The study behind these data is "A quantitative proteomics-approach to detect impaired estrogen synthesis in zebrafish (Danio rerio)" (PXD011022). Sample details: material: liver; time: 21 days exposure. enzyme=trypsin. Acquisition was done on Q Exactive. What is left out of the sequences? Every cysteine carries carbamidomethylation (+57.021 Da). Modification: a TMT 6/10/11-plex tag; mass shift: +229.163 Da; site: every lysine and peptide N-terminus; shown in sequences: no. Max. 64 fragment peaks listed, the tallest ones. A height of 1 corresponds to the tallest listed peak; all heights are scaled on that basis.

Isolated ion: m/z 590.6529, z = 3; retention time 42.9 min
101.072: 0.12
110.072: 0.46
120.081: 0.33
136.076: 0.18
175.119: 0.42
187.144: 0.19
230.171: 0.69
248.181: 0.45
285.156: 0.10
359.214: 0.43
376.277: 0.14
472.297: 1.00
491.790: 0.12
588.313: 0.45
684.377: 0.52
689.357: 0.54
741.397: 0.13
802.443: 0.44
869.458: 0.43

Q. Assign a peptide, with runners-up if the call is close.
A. ELPDGQVITIGNER - very high

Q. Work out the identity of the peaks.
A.
m/z 175.119: y1 +R
m/z 588.313: y5
m/z 689.357: y6 +T
m/z 802.443: y7 +I
m/z 359.214: b1 +E
m/z 472.297: b2 +L
m/z 684.377: b4 +PD
m/z 741.397: b5 +G
m/z 869.458: b6 +Q
m/z 285.156: GQV internal
m/z 101.072: immonium Q
m/z 230.171: intact tag

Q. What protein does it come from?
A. Actin, cytoplasmic 1 (actba, Q7ZVI7), residues 241 to 254; it is shared, with other genes numbering 8.

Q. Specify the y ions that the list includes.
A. y1, y5, y6 and y7.

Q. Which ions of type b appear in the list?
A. b1, b2, b4, b5 and b6.